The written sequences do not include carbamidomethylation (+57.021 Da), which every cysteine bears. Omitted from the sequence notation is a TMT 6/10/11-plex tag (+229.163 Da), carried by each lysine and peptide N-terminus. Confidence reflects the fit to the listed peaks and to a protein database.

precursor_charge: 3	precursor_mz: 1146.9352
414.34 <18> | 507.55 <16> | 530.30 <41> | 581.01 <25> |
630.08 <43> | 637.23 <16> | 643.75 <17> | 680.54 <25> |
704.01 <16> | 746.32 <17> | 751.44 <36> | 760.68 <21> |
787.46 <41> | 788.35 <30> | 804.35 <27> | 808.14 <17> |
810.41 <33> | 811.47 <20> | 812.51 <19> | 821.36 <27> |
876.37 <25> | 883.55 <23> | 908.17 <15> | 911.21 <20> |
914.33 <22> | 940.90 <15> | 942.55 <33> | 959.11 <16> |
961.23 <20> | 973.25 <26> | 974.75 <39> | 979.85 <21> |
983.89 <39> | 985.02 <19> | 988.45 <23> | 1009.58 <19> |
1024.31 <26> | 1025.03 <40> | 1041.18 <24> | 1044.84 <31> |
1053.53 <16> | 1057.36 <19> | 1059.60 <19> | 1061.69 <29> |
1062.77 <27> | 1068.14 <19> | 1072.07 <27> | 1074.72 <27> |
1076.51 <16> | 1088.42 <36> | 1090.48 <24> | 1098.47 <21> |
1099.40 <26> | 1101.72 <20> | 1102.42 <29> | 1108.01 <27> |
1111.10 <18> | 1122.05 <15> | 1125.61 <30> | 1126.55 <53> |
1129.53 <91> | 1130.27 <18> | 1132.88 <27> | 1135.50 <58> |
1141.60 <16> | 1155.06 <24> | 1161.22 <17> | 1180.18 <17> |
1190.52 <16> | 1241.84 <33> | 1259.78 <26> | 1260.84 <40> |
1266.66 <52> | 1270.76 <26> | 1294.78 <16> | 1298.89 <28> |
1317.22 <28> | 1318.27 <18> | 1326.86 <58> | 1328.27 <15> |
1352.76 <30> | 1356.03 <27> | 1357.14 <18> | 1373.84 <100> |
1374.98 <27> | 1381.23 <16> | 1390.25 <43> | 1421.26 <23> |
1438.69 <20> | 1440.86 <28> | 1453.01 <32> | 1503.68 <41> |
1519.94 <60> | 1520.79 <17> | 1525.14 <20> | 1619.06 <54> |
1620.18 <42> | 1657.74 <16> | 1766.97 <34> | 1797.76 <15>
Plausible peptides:
#1 LADNCTGLQGFLVFNSVGGGTGSGLGSLLLER, 90%
Mods: only the fixed ones; Precursor mass error: +0.6 ppm; Explained intensity: 26%; Backbone bonds with an ion: 11 of 31; Protein match: Tubulin alpha chain (PAPYR_3322, A0ABQ8UMB2); Species: Paratrimastix pyriformis; Observed mass: 3437.784 Da
Annotated peaks: 414.34 b2 | 530.30 y4 | 787.46 y7 | 883.55 y8-NH3 or b14²⁺ | 911.21 y19²⁺ | 983.89 b16²⁺ | 1044.84 y10 | 1074.72 b8 | 1090.48 y22²⁺ or b19²⁺ | 1101.72 y11 | 1241.84 b23²⁺ | 1259.78 y13 or b10 | 1298.89 y14-H2O | 1326.86 b25²⁺ | 1373.84 y15 | 1374.98 y15 isotope | 1519.94 b12 | 1520.79 b12 isotope | 1619.06 b13 | 1620.18 b13 isotope

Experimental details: Sample species: Paratrimastix pyriformis. Experimental condition: material: cells; tmt channels: differential centrifugation subcellular fractions (LOPIT). Enzyme used for proteolysis: trypsin. The measurements used Orbitrap Fusion as the mass spectrometer and CID for fragmentation. Low-resolution MS/MS; allow 0.5 m/z on fragment masses.